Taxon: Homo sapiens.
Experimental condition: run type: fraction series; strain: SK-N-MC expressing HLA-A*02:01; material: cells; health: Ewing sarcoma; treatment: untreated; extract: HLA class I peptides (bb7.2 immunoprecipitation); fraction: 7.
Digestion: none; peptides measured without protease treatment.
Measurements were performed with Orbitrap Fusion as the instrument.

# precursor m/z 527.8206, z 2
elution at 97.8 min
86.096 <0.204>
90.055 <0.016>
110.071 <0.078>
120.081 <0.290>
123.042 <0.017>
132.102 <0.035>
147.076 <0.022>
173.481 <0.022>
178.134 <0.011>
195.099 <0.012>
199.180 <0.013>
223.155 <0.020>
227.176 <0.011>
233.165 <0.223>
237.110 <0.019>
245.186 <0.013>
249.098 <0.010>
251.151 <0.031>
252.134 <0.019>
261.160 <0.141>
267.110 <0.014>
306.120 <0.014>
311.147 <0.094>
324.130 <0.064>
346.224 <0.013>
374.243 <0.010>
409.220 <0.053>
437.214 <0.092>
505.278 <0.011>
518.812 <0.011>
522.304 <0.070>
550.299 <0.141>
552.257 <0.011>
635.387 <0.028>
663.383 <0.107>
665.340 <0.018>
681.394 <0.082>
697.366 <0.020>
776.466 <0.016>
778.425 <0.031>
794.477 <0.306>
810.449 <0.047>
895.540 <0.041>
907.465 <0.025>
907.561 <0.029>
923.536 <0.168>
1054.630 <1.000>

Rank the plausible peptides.
FLLGEHLLL
ID confidence: very strong

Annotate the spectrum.
86.096 immonium L/I; 110.071 immonium H; 120.081 immonium F; 132.102 y1; 223.155 internal HL-CO; 227.176 y2-H2O; 233.165 a2; 245.186 y2; 249.098 internal EH-H2O; 251.151 internal HL; 261.160 b2; 267.110 internal EH; 306.120 internal GEH-H2O; 324.130 internal GEH; 374.243 b3; 437.214 internal LGEH; 518.812 precursor-H2O^2+; 663.383 y6-H2O; 681.394 y6; 697.366 b6; 776.466 y7-H2O; 794.477 y7; 810.449 b7; 895.540 a8; 907.561 y8; 923.536 b8; 1054.630 precursor

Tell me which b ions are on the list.
b2, b3, b6, b7 and b8.